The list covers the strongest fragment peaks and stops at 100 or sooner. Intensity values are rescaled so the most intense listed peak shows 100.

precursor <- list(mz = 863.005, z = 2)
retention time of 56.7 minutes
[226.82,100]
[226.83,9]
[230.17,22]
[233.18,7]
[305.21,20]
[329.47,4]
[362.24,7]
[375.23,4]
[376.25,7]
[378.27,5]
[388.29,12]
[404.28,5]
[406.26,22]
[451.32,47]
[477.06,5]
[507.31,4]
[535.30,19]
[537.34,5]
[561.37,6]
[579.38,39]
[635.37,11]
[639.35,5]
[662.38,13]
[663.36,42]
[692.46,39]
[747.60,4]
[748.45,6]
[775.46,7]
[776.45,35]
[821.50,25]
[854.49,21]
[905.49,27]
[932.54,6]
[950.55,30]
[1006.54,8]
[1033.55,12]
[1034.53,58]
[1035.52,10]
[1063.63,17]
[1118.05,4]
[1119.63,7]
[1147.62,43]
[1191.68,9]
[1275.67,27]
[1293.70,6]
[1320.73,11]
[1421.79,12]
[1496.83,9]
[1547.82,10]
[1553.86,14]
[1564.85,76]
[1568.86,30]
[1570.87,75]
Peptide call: (+304.21)-TQQIEELQK(+304.21)
Certainty: near certain, 99%
Alternatives: nothing close
Molecular formula: C63[13C]14H131N15[15N]4O24
Cleavages seen: 8 of 8
Observed mass: 1723.995 Da
Matched peaks: 305.21 = intact tag; 378.27 = a1; 406.26 = b1; 451.32 = y1; 561.37 = y2-H2O; 579.38 = y2; 662.38 = b3; 692.46 = y3; 775.46 = b4; 821.50 = y4; 854.49 = p-NH3++; 932.54 = y5-H2O; 950.55 = y5; 1033.55 = b6; 1063.63 = y6; 1191.68 = y7

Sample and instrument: The digesting enzyme was trypsin. Spectrometer: Orbitrap Fusion Lumos.